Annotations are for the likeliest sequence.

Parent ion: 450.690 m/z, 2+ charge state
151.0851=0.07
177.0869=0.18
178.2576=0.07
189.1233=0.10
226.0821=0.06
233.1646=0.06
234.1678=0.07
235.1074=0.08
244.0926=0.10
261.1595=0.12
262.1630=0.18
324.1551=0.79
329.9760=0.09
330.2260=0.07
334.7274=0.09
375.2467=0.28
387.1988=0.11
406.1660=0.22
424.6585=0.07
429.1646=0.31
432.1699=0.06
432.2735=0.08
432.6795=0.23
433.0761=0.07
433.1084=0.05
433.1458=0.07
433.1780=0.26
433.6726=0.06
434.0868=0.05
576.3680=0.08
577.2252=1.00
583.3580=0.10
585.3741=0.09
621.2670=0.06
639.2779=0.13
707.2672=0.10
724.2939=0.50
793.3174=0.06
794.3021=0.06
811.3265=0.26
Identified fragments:
577.2252 b5
324.1551 y3
724.2939 b6
811.3265 b7
177.0869 y2
639.2779 y6-18
244.0926 b2
707.2672 b6-17
235.1074 int(FS)
794.3021 b7-17
226.0821 b2-18
793.3174 b7-18
Potential peptides:
1. NEEGFFSA [confident]
Mods: none | Chemical formula: C40H53N9O15 | Theoretical neutral mass: 899.3661 Da | Cleavages seen: 4 of 7 | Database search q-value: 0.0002 | Source protein: Fibrinogen beta chain (FGB, P02675) | Location: 36-43 | Precursor neutral mass: 899.365 Da

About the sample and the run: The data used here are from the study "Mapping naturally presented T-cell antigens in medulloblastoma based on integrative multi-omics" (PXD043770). The sample comes from Homo sapiens. The sample: material: brain tumor tissue; clinical group: medulloblastoma; extract: HLA class I immunoprecipitation (W6/32). Digestion protocol: none (no protease). Acquisition: CID on Orbitrap Fusion Lumos.